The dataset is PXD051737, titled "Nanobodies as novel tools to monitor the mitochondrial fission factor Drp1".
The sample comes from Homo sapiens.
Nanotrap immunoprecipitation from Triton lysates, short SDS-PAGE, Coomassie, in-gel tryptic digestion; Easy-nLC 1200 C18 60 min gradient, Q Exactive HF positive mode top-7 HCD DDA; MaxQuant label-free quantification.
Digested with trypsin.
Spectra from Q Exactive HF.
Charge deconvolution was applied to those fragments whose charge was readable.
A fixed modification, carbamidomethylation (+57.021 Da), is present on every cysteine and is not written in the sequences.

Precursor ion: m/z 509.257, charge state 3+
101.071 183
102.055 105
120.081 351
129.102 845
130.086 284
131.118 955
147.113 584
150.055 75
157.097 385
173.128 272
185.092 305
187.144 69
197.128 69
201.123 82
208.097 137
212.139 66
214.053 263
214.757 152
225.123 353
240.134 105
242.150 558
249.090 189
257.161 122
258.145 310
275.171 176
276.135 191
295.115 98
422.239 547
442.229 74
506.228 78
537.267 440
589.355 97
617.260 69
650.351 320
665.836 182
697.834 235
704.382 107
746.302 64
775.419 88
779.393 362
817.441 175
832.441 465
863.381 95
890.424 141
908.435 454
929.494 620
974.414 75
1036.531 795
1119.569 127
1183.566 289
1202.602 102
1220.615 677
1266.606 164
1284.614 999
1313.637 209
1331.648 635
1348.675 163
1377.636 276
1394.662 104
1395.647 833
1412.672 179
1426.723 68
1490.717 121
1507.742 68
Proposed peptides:
* LQTM[Oxidation]KEELDFQK	0.99
Share of listed intensity explained: 63%; Cleavages seen: 11 of 11; Species: Homo sapiens; Residues the ladder does not order: none
Fragment annotation: y10 1284.61 | y1-H2O 129.10 | y11-NH3 1395.65 | y8 1036.53 | y10-CH4SO 1220.62 | y1 147.11 | b2 242.15 | y3 422.24 | y7 908.44 | y4 537.27 | y6 779.39 | b2-NH3 225.12 | immonium F 120.08 | y5 650.35 | y2-NH3 258.15 | y9 1183.57 | y1-NH3 130.09 | y11-H2O^2+ 697.83 | internal FQ 276.14 | internal TM[Oxidation] 249.09 | immonium Q 101.07 | y11 1412.67 | y2 275.17 | y10-H2O 1266.61 | y11-CH4SO 1348.68 | y7-H2O 890.42 | y9-CH4SO 1119.57 | y2-H2O 257.16 | immonium E 102.06 | y11-H2O 1394.66 | internal TM[Oxidation]KE 506.23